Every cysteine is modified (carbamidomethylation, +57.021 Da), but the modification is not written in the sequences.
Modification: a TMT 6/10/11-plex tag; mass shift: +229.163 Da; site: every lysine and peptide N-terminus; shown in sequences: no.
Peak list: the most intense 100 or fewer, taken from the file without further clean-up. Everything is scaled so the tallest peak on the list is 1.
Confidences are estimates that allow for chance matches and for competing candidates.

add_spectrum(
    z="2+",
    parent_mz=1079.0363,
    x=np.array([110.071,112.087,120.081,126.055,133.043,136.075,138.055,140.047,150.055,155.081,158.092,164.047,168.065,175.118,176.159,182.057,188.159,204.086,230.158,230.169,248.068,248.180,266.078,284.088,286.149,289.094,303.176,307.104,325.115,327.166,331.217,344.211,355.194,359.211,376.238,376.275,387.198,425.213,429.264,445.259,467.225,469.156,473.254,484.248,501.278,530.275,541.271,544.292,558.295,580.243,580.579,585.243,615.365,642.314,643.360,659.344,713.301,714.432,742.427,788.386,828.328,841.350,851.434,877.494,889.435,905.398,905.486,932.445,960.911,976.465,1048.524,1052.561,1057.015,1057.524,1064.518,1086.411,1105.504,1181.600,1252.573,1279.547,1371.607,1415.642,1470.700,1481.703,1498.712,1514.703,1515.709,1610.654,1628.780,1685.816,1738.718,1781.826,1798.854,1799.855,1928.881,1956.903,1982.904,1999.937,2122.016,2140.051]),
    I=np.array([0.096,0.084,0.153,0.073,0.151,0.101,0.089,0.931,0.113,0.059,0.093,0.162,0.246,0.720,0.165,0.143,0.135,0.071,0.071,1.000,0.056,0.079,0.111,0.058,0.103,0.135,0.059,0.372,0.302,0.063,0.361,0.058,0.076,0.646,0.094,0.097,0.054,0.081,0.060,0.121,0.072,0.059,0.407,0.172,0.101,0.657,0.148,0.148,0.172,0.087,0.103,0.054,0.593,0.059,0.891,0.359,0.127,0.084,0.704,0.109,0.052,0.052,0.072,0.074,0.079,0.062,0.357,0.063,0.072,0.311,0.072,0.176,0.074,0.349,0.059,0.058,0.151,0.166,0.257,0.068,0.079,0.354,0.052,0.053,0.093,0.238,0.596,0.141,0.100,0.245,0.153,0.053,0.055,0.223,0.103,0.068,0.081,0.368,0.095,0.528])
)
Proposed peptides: {"ENGIVYFESTETGPTQR": "99%"}
Modified residues: only the fixed ones | Precursor mass error: -0.4 ppm | Matched intensity: 55% | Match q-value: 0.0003 | Neutral mass: 2156.058 Da | Stretches of unproven order: P14-T15
Ions assigned: R-NH3 immonium at 112.087; F immonium at 120.081; Y immonium at 136.075; int(GP) at 155.081; y(1)-NH3 at 158.092; y(1) at 175.118; tag ion at 230.169; y(2)-NH3 at 286.149; y(2) at 303.176; int(PTQ) at 327.166; a(1) at 331.217; b(1) at 359.211; y(3)-NH3 at 387.198; a(2) at 445.259; b(2) at 473.254; y(4)-NH3 at 484.248; y(4) at 501.278; b(3) at 530.275; y(5)-NH3 at 541.271; y(5) at 558.295; a(4) at 615.365; y(6)-NH3 at 642.314; b(4) at 643.360; y(6) at 659.344; a(5) at 714.432; b(5) at 742.427; y(7) at 788.386; a(6) at 877.494; y(8) at 889.435; b(6) at 905.486; y(9) at 976.465; b(7) at 1052.561; y(10) at 1105.504; b(8) at 1181.600; y(11) at 1252.573; y(12) at 1415.642; b(11)-NH3 at 1481.703; b(11) at 1498.712; y(13) at 1514.703; y(16)-NH3 at 1781.826; y(16) at 1798.854

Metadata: organism=Nematostella vectensis. Experimental condition: material: decellularized mesoglea (extracellular matrix). Protein digestion was performed with trypsin. Mass spectrometer used: Q Exactive.